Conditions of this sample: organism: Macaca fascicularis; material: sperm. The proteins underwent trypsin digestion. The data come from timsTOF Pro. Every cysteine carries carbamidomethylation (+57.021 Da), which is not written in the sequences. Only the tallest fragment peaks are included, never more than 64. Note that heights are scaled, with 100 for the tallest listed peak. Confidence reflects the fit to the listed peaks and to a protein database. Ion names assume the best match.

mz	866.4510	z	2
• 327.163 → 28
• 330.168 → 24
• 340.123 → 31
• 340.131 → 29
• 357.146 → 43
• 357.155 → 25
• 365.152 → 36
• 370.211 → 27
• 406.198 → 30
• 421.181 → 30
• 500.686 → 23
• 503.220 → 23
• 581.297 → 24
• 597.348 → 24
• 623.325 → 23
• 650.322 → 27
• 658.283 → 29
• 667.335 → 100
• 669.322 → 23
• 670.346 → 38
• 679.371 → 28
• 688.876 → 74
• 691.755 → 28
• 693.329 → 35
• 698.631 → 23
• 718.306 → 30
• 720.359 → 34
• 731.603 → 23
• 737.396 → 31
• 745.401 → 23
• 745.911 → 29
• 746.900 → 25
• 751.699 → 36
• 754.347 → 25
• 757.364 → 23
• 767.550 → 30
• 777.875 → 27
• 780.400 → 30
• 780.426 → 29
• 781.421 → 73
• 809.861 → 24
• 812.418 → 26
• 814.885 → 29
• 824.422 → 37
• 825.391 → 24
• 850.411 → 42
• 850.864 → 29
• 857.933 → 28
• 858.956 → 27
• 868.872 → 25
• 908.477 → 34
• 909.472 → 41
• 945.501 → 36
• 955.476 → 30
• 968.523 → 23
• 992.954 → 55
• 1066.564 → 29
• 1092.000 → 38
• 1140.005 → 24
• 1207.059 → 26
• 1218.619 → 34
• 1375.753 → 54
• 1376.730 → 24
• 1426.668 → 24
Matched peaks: 667.335: y6 | 780.426: y7 | 908.477: y8 | 1375.753: y13 | 745.401: y14^2+ | 357.155: b3 | 824.422: b8 | 679.371: y13-H2O^2+ | 340.123: b3-NH3 | 693.329: b7-H2O | 857.933: precursor-NH3^2+
Candidate peptides: {"NQNPGSLLQLPHTEAL": "moderate"}